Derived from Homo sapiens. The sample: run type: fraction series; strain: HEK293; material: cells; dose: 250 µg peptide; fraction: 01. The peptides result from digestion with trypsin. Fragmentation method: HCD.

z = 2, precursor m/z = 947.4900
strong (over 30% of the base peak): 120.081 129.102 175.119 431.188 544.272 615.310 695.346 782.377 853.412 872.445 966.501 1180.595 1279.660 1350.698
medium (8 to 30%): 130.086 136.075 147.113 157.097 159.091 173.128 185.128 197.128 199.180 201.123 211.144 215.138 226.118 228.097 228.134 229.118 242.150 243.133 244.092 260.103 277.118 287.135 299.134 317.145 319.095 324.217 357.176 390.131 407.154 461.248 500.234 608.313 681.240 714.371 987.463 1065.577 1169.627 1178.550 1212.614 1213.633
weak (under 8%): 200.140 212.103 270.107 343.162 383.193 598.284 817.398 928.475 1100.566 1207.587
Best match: [Carbamyl]-TTANLAVDVIASSFGQTR, 90%
Mods: carbamylation on the N-terminus
Molecular formula: C80H132N24O29
Organism: Homo sapiens
Neutral mass: 1892.965 Da
Residues whose order the peaks leave open: T1-A3, G15-T17
Peak identities:
120.081  Imm-F
175.119  y1
185.128  int LA
200.140  int NL-CO
228.097  b2-H2O
228.134  int NL
287.135  int TAN
299.134  b3-H2O
317.145  b3
431.188  b4
461.248  y4
544.272  b5
598.284  b6-NH3
608.313  y5
615.310  b6
695.346  y6
714.371  b7
782.377  y7
853.412  y8
928.475  b9
966.501  y9
1065.577  y10
1180.595  y11
1279.660  y12
1350.698  y13